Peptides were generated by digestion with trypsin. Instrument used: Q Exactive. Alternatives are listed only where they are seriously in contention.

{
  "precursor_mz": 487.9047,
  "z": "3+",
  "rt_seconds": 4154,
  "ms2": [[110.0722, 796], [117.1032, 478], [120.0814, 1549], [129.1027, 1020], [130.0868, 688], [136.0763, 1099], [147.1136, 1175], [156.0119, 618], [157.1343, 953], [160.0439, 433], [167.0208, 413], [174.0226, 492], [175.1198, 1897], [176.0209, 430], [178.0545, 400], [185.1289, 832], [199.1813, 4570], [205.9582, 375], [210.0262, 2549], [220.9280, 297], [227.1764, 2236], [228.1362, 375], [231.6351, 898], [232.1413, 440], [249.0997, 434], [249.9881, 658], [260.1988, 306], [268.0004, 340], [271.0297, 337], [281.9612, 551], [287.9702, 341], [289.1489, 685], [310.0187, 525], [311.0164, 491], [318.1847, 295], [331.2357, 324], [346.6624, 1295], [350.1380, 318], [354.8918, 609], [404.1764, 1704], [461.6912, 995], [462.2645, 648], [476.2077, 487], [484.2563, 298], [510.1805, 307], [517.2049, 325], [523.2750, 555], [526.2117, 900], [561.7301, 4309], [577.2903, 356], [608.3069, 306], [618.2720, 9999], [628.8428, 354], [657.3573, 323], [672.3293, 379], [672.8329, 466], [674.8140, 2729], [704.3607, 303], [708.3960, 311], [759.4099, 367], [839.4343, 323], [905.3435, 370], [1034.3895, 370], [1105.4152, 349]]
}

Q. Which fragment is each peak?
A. 175.1198 [y1], 462.2645 [y3], 231.6351 [y3^2], 577.2903 [y4], 289.1489 [y4^2], 346.6624 [y5^2], 404.1764 [y6^2], 461.6912 [y7^2], 526.2117 [y8^2], 561.7301 [y9^2], 618.2720 [y10^2], 674.8140 [y11^2], 227.1764 [b2], 905.3435 [y7-NH3], 1034.3895 [y8-NH3], 517.2049 [y8-H2O^2], 199.1813 [a2], 157.1343 [LA-CO internal], 185.1289 [LA internal]

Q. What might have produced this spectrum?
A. ILLAEDDDDMRR
Confidence: almost certain

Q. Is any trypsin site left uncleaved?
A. The enzyme failed to cut after R11, giving a count of 1.

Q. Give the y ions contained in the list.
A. y1, y3, y4, y5, y6, y7, y8, y9, y10 and y11.

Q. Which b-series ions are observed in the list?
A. b2.

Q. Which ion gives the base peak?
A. m/z 618.2720 is assigned as y10^2, that is, the last 10 residues (LAEDDDDMRR), charge 2+.